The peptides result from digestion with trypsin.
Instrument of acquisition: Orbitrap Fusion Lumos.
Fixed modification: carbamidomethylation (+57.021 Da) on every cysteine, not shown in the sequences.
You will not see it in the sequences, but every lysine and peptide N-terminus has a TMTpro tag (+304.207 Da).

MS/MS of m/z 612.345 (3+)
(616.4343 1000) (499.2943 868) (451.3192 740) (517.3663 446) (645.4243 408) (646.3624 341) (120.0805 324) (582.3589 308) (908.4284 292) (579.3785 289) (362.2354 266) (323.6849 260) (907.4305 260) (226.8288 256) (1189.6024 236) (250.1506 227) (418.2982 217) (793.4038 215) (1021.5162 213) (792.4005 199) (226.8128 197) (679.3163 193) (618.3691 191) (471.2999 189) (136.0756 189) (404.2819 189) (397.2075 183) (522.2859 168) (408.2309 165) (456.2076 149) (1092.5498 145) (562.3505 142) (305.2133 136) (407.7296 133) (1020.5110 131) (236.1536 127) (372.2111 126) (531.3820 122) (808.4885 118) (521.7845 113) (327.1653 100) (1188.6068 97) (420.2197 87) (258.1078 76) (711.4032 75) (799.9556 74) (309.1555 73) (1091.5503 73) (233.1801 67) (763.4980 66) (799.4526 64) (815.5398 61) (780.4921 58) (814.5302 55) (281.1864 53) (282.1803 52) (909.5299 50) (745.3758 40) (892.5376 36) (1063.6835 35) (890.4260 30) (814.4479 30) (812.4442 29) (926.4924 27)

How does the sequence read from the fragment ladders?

Precursor m/z = 612.345, charge = 3+, neutral mass = 1834.013 Da.

Here is the y series, read from the C-terminus and starting from water plus a proton (19.018):
y1 451.3192: +432.3014 = K(+304.21)
y2 582.3589: +131.0397 = M
y3 711.4032: +129.0443 = E
y4 812.4442: +101.0410 = T
y5 926.4924: +114.0482 = N
Going from the last y ion to the whole peptide (MH+): 908.53 = an unresolved gap

The b series is read from the N-terminus and starts from a proton (1.007):
b1 418.2982: +417.2909 = L/I with the terminal +304.21
b2 531.3820: +113.0838 = L/I
b3 645.4243: +114.0423 = N
b4 808.4885: +163.0642 = Y
b5 909.5299: +101.0414 = T

Answer: the peptide is ILNYTNTEMK, with calculated mass 1834.016 Da. The steps do not tell L from I, so the letters chosen there are not shown by the ladders.

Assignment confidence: 99%
Fragment assignments:
136.08	immonium Y
305.21	cleaved tag
418.30	b1
451.32	y1
531.38	b2
582.36	y2
645.42	b3
711.40	y3
780.49	a4
808.49	b4
812.44	y4
909.53	b5
926.49	y5
Probably co-isolated: GHFPAIDIMQSASR, 3+, precursor 611.99. Ions: y4 420.22, b2 499.29, b3 646.36, y6 679.32, y7 792.40, b5 814.45, y8 907.43, y9 1020.51, y10 1091.55, y11 1188.61